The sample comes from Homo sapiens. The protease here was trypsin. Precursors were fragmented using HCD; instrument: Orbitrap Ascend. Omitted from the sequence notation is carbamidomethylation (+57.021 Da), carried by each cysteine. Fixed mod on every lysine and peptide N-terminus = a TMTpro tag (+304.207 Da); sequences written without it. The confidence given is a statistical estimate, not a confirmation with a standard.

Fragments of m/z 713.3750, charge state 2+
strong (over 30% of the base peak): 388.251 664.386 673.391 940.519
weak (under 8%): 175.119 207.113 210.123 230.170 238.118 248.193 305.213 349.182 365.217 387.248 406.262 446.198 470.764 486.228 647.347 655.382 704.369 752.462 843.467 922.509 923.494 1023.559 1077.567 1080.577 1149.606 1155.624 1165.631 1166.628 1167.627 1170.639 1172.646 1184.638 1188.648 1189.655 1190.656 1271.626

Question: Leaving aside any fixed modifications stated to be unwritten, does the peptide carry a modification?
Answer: Yes. Modification entry: phosphorylation on T1.

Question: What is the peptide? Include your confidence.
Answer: T(+79.97)PPVALNSSR 99%

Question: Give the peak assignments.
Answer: y1 = 175.119, intact tag = 305.213, y3 = 349.182, internal-PPVA = 365.217, y4-NH3 = 446.198, y9++ = 470.764, b1 = 486.228, y6 = 647.347, parent-H3PO4++ = 664.386, parent-H2O++ = 704.369, b5-H3PO4 = 752.462, y8 = 843.467, y9-H2O = 922.509, y9-NH3 = 923.494, y9 = 940.519, b7 = 1077.567

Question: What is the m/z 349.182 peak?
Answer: Peak m/z 349.182 -> y3: the last 3 residues (SSR), charge 1+.

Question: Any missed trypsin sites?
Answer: There are none.

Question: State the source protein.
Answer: Serine/arginine repetitive matrix protein 2 (SRRM2, Q9UQ35), residues 2104 to 2113.

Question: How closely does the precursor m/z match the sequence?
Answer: Compared with the calculated m/z (713.3747), the error amounts to +0.4 ppm.